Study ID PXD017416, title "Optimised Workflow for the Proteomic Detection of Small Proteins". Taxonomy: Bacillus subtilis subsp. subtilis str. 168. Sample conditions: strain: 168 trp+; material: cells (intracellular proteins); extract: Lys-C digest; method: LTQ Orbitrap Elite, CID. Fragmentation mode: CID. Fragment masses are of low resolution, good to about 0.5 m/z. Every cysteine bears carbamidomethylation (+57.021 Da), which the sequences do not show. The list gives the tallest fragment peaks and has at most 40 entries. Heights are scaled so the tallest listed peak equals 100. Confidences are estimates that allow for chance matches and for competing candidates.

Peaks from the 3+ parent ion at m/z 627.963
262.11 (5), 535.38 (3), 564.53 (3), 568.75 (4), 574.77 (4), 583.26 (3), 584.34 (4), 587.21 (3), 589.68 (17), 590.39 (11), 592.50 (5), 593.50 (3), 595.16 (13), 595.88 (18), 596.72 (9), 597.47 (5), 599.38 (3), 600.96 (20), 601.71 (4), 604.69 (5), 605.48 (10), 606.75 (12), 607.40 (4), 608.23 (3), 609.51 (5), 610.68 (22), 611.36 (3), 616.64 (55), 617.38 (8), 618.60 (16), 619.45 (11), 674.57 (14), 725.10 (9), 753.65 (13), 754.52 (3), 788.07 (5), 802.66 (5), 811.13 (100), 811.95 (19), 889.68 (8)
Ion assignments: y13²⁺ at 674.57 | y14²⁺ at 725.10 | y15²⁺ at 753.65 | y16²⁺ at 811.13 | y17³⁺ at 590.39 | b2 at 262.11
Call: NM[Oxidation]N[Deamidated]GTVGPRGEASQTFAK
Match probability: 0.55
Not ruled out: NM[Oxidation]NGTVGPRGEASQ[Deamidated]TFAK [0.10]